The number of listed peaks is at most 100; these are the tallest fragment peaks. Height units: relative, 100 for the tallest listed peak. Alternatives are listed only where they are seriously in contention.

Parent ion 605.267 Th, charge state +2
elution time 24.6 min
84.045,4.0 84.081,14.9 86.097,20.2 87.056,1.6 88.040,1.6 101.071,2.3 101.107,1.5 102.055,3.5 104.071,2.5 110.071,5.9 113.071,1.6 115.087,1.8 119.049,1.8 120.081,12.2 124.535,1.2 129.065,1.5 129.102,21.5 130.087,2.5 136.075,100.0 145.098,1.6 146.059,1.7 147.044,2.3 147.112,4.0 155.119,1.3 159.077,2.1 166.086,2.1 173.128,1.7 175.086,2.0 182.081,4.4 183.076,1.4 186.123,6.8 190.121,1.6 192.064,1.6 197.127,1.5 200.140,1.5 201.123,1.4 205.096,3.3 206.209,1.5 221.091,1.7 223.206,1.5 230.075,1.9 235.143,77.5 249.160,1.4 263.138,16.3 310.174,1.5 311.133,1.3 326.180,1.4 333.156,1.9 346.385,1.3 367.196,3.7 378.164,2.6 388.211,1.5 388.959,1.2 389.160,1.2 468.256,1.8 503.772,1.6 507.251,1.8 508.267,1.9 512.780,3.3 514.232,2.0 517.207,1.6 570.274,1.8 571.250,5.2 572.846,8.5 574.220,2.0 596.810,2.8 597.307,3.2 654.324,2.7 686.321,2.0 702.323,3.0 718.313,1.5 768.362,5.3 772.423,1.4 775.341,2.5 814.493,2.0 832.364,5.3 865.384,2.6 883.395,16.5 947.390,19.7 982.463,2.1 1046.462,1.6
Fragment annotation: imm K-NH3 84.081, imm D 88.040, imm K 101.107, imm F 120.081, imm Y 136.075, y1 182.081, int GK 186.123, int GF 205.096, int DGG 230.075, a2 235.143, b2 263.138, y2 310.174, int M(+15.99)GK 333.156, y3 367.196, b3 378.164, y5-CH4SO 507.251, y4 514.232, y5 571.250, y6-CH4SO 654.324, y6 718.313, y8-CH4SO 768.362, y7 775.341, y8 832.364, y9-CH4SO 883.395, y9 947.390, y10-CH4SO 982.463, y10 1046.462
Best match: YVDGGFGM(+15.99)GKY (0.99)
Modified residues: oxidation on M8
Formula: C55H76N12O17S
Explained intensity: 67%
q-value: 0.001
Organism: Homo sapiens
Precursor neutral mass: 1208.519 Da
Order not fixed by the main ion series: none

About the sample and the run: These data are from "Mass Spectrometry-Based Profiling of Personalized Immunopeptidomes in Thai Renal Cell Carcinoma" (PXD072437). The sample under study is from Homo sapiens. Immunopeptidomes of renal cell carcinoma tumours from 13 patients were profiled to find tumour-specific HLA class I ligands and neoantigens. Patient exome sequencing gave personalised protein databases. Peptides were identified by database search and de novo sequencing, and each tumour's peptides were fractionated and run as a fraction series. Conditions of this sample: material: kidney tumour tissue; clinical group: renal cell carcinoma; extract: HLA class I immunopeptides (W6/32 immunoprecipitation); fraction: 3. Protease: none. Acquisition was done on Q Exactive HF.